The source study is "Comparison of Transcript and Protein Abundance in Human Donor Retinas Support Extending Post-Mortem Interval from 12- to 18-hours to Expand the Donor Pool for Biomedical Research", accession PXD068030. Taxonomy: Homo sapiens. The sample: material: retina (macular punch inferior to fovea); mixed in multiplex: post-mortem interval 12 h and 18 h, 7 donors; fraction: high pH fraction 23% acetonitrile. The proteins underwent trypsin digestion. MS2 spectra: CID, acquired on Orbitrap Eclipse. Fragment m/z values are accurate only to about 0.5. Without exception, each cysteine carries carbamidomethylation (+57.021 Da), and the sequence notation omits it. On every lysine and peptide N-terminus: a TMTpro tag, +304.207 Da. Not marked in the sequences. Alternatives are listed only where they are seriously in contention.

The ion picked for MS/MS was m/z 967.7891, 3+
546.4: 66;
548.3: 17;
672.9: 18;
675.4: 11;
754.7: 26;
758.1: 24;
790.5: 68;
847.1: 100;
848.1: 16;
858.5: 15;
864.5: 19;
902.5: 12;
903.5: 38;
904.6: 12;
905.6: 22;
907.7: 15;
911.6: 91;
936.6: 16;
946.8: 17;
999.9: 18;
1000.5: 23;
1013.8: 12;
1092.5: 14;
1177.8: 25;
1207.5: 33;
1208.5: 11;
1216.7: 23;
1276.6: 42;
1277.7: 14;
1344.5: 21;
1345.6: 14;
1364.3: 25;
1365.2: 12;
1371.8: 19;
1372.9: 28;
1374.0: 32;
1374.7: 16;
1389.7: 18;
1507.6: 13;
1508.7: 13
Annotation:
* 548.3 = y(4)+
* 1092.5 = y(9)+
* 1207.5 = y(10)+
* 1344.5 = y(11)+
* 672.9 = y(11)++
* 1507.6 = y(12)+
* 754.7 = y(12)++
* 864.5 = y(14)++
* 999.9 = y(17)++
* 675.4 = b(3)+
* 903.5 = b(5)+
* 905.6 = b(13)++
* 1177.8 = b(18)++
* 1364.3 = b(21)++
* 904.6 = b(5)+ M+1
* 1208.5 = y(10)+ M+1
* 1345.6 = y(11)+ M+1
* 1508.7 = y(12)+ M+1
Assignment: ALWLDGTLGYYHDETAQDEEDR, probability 90%
Theoretical neutral mass: 2900.3425 Da; Cleavages seen: 9 of 21; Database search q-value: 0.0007; Protein: Pleckstrin homology domain-containing family B member 1 (PLEKHB1, Q9UF11); Residues the ladder does not order: A1-W3, L4-D5, G6-L8, G9-Y10, E14-D18, E19-D21